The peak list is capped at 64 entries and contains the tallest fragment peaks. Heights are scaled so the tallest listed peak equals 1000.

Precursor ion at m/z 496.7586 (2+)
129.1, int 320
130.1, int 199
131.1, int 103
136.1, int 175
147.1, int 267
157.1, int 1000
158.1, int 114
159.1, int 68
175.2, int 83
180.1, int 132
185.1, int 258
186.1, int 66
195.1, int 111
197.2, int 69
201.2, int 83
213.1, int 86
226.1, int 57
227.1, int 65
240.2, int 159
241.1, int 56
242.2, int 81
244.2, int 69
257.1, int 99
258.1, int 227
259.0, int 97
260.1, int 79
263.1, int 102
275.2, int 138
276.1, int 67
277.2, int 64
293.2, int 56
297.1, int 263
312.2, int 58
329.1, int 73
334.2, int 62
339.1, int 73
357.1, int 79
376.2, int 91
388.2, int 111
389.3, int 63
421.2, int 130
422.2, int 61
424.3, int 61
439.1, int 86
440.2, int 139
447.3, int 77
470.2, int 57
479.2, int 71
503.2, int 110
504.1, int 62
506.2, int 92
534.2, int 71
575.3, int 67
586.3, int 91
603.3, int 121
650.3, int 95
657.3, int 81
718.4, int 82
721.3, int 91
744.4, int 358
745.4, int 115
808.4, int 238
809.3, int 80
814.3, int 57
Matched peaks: 147.1 [y(1)], 275.2 [y(2)], 388.2 [y(3)], 503.2 [y(4)], 650.3 [y(5)], 721.3 [y(6)], 808.4 [y(7)], 185.1 [b(2)], 718.4 [b(7)], 129.1 [y(1)-H2O], 257.1 [y(2)-H2O], 258.1 [y(2)-NH3], 157.1 [a(2)], 244.2 [a(3)], 809.3 [y(7) M+1]
Peptide call: ALSAM(+15.99)DLQK (secure, 99%)
Calculated mass: 991.5008 Da; Backbone bonds with an ion: 7 of 8; Source protein: Charged multivesicular body protein 1a (Chmp1a, Q921W0); Residues: 99-107; Observed mass: 991.503 Da; Residues the ladder does not order: A1-L2

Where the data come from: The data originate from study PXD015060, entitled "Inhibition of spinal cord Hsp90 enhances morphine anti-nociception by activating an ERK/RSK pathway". Sample from Mus musculus. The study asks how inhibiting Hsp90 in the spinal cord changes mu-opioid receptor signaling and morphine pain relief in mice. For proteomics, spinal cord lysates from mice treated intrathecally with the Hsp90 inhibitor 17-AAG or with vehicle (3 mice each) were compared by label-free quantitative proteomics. Recorded for this sample: material: spinal cord lysate; extract: SDS-PAGE gel slice, in-gel trypsin digest. These spectra were measured on Orbitrap Fusion Lumos. The fragment scans are low resolution (about ±0.5 m/z).